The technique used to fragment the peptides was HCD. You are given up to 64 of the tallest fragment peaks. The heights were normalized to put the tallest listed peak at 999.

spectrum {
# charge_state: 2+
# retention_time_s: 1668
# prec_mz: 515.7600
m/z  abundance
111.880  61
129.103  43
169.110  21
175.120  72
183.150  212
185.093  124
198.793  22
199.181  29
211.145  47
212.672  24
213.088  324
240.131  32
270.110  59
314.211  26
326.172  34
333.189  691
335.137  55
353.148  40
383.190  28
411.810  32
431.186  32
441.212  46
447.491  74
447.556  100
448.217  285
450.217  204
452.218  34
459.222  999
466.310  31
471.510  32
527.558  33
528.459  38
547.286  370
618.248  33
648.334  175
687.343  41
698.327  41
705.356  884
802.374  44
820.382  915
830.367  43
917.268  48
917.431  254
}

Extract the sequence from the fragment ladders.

The precursor ion at m/z 515.7600 carries charge 2+, so its neutral mass is 1029.505 Da.

y series, read from the C-terminus, starting from water plus a proton (19.018):
y1 175.120: +156.102 = R
y3 333.189: +158.069 = perhaps A + S, or G + T (order unknown)
y4 448.217: +115.028 = D
y5 547.286: +99.069 = V
y6 648.334: +101.048 = T
y7 705.356: +57.022 = G
y8 820.382: +115.026 = D
y9 917.431: +97.049 = P
How far from the last y ion to MH+? 113.08 = L/I

Reading the b ions from the N-terminus, with a proton (1.007) as the start:
b2 211.145: +210.138 = perhaps L/I + P (order unknown)
b3 326.172: +115.027 = D
b4 383.190: +57.018 = G

Reading, N- to C-terminus: LPDGTVD[158.069]R (unresolved stretches are given as masses). L is written for L/I.

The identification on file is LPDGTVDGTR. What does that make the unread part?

158.069 Da is GT, whose residues add up to 158.069.
Total: 1029.509 Da calculated, 1029.505 Da from the precursor.

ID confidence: 0.90
Ion assignments: y1 at 175.12; a2 at 183.15; internal PD-CO at 185.09; b2 at 211.15; internal PD at 213.09; internal PDG at 270.11; b3 at 326.17; y3 at 333.19; b4 at 383.19; y4-NH3 at 431.19; y4 at 448.22; y9-H2O^2 at 450.22; y9^2 at 459.22; y5 at 547.29; y6 at 648.33; y7-H2O at 687.34; y7 at 705.36; y8-H2O at 802.37; y8 at 820.38; y9 at 917.43